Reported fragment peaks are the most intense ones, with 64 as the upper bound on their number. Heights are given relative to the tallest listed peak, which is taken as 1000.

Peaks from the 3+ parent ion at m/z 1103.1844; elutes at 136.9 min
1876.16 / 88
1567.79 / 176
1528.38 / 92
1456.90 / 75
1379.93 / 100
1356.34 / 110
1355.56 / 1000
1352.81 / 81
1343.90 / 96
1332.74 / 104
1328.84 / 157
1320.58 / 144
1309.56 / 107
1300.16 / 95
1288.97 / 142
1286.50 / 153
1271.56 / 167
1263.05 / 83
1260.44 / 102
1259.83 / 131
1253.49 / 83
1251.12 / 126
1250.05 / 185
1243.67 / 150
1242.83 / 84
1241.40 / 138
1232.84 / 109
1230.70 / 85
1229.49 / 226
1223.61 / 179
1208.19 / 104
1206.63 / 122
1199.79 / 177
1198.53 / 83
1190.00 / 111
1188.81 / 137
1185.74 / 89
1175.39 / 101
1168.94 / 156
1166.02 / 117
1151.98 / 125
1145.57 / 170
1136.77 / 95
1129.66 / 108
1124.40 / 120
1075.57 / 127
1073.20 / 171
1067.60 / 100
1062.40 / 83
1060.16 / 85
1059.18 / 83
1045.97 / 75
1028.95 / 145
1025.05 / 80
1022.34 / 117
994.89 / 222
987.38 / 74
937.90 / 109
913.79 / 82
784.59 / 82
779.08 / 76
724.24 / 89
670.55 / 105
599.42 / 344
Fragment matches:
ion	m/z
y5	599.42
y6	670.55
y7	784.59
y8	913.79
y10	1129.66
y11	1242.83
y12	1343.90
y13	1456.90
y24^2	1288.97
b10	1075.57
b11	1188.81
b12	1259.83
b23^2	1198.53
b24^2	1263.05
b26^2	1355.56
b11 13C	1190.00
Interpretation: TGDITDELDDLADSGFDALTLDTENAPEVVR (confidence 90%)
Formula: C139H219N35O58 | Monoisotopic mass: 3306.5263 Da | Intensity explained: 32% | Order not shown by the fragments: T1-E7, L8-D10, D13-A18, D22-T23, P27-R31

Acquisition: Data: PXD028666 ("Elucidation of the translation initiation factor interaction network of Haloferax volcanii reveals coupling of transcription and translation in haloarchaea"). Sample organism: Haloferax volcanii. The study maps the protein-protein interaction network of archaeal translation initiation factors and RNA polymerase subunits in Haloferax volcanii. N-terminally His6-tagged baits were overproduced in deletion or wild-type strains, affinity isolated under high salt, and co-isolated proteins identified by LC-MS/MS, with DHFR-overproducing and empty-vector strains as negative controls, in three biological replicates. Experimental condition: material: cytoplasmic extract, nickel affinity eluate; extract: His6-tag co-affinity isolation, tryptic digest. Peptides were produced with trypsin as the protease. Peptides were fragmented with CID and the spectra were recorded on LTQ Orbitrap Velos. MS2 resolution: low (0.5 m/z tolerance).